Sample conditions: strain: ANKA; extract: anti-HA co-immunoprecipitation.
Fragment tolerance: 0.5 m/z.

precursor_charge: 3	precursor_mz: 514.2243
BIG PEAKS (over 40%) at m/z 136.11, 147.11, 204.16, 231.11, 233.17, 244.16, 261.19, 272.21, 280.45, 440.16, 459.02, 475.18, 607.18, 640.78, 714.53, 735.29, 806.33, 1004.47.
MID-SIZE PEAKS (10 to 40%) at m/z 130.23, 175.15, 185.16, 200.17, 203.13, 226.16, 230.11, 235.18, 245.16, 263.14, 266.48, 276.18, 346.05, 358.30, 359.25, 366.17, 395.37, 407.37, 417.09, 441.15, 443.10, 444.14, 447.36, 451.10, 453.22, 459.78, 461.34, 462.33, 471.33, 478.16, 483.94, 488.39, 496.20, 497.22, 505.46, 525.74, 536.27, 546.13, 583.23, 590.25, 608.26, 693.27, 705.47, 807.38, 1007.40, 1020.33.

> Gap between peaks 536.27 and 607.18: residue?
Spacing 70.91 -> alanine (A), residue mass 71.04.

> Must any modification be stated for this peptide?
Yes, it bears carbamidomethylation on C10.

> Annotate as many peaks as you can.
- 147.11: y1
- 536.27: y4
- 607.18: y5
- 525.74: y9 2+
- 714.53: y12 2+
- 590.25: y5-NH3
- 705.47: y12-H2O 2+
- 233.17: a2
- 261.19: y2 or b2
- 583.23: y10 2+ or b10 2+
- 640.78: y11 2+ or b11 2+
- 735.29: b6 or y6
- 806.33: b7 or y7
- 608.26: y5 iso1

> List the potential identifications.
#1 LFDDDEAKAC[Carbamidomethyl]DNK (99%)

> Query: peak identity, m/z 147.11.
Peak m/z 147.11 -> y1: the last residue (K), charge 1+.

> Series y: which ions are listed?
y1, y4, y5, y9 and y12.